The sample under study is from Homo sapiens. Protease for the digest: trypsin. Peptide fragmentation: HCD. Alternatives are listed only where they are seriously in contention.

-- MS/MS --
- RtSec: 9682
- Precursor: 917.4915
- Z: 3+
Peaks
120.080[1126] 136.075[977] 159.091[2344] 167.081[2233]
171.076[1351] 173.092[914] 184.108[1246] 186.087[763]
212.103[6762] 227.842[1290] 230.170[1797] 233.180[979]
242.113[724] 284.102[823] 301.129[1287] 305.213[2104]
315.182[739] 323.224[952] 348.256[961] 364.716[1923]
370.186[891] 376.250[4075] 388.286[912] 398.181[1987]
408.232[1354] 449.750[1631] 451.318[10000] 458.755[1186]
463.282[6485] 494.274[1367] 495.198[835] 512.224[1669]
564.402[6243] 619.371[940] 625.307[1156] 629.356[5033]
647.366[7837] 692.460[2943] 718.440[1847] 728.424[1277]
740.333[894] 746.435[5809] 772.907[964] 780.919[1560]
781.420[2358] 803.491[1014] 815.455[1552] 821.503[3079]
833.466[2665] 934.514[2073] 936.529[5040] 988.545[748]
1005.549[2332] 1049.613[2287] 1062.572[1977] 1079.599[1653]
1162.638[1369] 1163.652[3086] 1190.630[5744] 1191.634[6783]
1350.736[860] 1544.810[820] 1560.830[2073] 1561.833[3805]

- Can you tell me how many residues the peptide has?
  It has 20 residues.

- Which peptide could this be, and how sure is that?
  [+304.2071]-ASPSVSTAGQPNWNLDEQLK[+304.2071] (99%)

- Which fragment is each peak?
  451.318 y(1) +K[+304.2071]
564.402 y(2) +L
692.460 y(3) +Q
821.503 y(4) +E
936.529 y(5) +D
1049.613 y(6) +L
1163.652 y(7) +N
1560.830 y(10) +PNW
780.919 y(10)^2
376.250 b(1) +[+304.2071]-A
463.282 b(2) +S
647.366 b(4) +PS
746.435 b(5) +V
833.466 b(6) +S
934.514 b(7) +T
1005.549 b(8) +A
1062.572 b(9) +G
1190.630 b(10) +Q
803.491 y(4)-H2O
629.356 b(4)-H2O
728.424 b(5)-H2O
815.455 b(6)-H2O
348.256 a(1)
619.371 a(4)
718.440 a(5)
1162.638 a(10)
173.092 int. TA
184.108 int. PN-CO
186.087 int. GQ
212.103 int. PN
301.129 int. NW
398.181 int. PNW
512.224 int. PNWN
625.307 int. PNWNL
740.333 int. PNWNLD
159.091 Imm-W
305.213 intact tag
781.420 y(10)^2 M+1
1191.634 b(10) M+1
1561.833 y(10) M+1

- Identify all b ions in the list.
  b1, b2, b4, b5, b6, b7, b8, b9 and b10.

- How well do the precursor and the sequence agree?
  The error is -0.2 ppm relative to the theoretical m/z of 917.4917.

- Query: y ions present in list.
  y1, y2, y3, y4, y5, y6, y7 and y10.